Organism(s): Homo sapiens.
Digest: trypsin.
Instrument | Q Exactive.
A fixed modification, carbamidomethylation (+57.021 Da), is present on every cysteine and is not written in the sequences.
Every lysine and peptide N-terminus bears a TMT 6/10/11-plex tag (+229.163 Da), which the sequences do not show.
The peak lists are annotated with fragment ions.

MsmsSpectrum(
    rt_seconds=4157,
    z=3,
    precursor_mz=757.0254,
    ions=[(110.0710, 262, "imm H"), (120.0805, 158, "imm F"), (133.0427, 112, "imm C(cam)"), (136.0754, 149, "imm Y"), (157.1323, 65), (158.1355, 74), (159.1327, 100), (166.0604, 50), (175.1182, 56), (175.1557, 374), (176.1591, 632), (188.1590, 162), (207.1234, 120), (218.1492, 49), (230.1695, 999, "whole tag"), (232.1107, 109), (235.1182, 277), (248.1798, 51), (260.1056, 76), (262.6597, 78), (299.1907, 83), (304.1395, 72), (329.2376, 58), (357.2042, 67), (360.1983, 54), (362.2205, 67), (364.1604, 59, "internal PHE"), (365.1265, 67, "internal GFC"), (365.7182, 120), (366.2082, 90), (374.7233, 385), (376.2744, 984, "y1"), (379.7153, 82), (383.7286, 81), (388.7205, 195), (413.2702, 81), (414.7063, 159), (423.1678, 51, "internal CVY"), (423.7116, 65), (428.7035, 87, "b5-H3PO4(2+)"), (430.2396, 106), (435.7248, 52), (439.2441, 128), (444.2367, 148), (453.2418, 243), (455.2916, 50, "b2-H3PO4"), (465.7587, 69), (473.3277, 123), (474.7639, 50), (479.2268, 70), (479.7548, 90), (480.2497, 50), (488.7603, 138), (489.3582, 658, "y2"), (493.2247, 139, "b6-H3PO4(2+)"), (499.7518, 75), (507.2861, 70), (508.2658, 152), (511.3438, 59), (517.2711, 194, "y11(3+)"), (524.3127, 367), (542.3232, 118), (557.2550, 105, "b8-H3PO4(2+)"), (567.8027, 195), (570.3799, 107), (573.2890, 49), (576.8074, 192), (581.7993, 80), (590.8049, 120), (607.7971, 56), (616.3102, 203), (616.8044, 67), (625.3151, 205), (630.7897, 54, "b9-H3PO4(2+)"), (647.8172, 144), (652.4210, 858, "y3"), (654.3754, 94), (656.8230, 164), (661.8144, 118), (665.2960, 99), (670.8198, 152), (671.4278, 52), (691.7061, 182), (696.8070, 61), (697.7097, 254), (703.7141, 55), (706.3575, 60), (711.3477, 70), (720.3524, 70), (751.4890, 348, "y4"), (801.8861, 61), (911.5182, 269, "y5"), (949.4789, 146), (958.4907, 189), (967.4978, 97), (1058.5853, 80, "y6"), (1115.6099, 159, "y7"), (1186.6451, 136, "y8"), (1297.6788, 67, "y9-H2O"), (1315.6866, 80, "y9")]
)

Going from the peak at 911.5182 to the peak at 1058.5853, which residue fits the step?
Gap 147.0671: phenylalanine (F), residue mass 147.0684.

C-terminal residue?
K, that is, lysine.

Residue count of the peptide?
It has 14 residues.

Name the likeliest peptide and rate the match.
S(ph)RS(ph)PHEAGFCVYLK
Confidence: 99%